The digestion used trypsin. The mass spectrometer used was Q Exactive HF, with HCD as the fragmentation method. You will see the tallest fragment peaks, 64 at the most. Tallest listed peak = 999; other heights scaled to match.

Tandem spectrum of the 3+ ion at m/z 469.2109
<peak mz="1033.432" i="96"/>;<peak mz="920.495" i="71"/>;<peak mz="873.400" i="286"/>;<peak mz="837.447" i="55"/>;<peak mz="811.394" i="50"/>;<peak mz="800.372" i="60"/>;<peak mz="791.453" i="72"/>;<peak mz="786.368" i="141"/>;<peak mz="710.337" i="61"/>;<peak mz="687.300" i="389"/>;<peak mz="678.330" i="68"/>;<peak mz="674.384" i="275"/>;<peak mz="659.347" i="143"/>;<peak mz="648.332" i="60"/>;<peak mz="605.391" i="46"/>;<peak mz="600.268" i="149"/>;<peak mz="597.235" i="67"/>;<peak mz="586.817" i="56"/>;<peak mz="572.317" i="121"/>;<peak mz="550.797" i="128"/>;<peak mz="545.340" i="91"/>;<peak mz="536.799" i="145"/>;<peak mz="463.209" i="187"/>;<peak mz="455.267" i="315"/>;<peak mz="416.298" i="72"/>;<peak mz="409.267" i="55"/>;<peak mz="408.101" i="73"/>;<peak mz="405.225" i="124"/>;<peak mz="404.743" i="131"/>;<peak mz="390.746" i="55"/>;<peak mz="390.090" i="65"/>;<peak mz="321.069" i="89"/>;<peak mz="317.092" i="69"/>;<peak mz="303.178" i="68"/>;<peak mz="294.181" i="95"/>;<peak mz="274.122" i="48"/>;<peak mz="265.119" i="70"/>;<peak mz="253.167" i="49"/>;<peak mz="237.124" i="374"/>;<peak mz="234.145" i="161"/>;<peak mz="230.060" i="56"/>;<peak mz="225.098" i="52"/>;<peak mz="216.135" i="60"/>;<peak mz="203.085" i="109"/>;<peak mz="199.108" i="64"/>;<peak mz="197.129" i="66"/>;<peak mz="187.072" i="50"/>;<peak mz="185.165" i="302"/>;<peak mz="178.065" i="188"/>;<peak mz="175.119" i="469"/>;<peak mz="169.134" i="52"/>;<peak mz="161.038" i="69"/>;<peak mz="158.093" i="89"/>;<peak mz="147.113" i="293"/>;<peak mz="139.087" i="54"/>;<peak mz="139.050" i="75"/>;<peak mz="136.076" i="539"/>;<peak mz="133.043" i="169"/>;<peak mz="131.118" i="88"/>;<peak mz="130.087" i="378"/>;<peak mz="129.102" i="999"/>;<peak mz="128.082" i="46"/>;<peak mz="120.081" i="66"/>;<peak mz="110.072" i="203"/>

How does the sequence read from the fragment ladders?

The precursor at m/z 469.2109, charge 3+, has a neutral mass of 1404.611 Da.

y-ion ladder, read starting at the C-terminus, from H2O plus a proton (19.018):
y1 175.119: +156.101 = R
y2 303.178: +128.059 = Q
y3 463.209: +160.031 = C(+57.02)
y4 600.268: +137.059 = H
y5 687.300: +87.032 = S
y6 786.368: +99.068 = V
y7 873.400: +87.032 = S
y8 1033.432: +160.032 = C(+57.02)
Going from the last y ion to the whole peptide (MH+): 372.19 = a gap of unknown composition

What the steps support is (372.19 Da)C(cam)SVSHC(cam)QR; they leave the rest open.

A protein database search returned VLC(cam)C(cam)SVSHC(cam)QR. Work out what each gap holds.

- VLC(cam): calculated 372.183, observed 372.19
Its calculated mass is 1404.606 Da, and the precursor gives 1404.611.

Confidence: high
Labelled peaks: y1 175.119; y2 303.178; y3 463.209; y4 600.268; y5 687.300; y6 786.368; y7 873.400; y8 1033.432; y9^2+ 597.235; y1-NH3 158.093; a2 185.165; internal C(cam)C(cam)S-H2O 390.090; internal C(cam)C(cam)S 408.101; Imm-H 110.072; Imm-C(cam) 133.043